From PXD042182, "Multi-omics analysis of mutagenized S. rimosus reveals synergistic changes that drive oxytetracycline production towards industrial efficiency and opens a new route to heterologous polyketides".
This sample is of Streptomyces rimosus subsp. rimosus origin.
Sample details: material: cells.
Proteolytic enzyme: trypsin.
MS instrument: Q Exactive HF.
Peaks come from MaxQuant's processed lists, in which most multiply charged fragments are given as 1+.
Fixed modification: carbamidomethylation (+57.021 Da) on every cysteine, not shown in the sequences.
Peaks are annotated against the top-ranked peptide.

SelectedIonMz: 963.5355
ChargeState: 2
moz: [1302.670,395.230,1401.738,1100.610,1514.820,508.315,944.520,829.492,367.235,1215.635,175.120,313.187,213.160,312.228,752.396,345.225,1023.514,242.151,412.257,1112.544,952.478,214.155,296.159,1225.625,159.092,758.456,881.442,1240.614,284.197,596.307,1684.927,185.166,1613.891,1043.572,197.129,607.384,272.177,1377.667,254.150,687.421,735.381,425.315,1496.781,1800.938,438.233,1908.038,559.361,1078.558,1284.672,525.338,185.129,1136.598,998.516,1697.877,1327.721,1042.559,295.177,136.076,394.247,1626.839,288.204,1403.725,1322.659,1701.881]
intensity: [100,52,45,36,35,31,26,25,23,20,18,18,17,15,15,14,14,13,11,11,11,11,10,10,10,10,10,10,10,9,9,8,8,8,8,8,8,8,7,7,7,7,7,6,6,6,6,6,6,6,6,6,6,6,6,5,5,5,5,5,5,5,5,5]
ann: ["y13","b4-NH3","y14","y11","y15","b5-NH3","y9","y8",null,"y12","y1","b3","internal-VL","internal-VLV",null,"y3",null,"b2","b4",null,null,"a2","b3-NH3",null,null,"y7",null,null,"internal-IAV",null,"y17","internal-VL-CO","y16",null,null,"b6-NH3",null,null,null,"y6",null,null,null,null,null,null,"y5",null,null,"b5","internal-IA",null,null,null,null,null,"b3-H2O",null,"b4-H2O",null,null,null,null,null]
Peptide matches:
1. QIAVLVSDGVDAAQTIAVR	confident, 99%
Formula: C83H144N24O28
Precursor error: -0.9 ppm
Share of listed intensity explained: 68%
From protein: Catalase (katE, A0ABY3ZCM1)
Protein's organism: Streptomyces rimosus
Residues whose order the peaks leave open: Q1-I2, G9-V10, T15-I16, A17-V18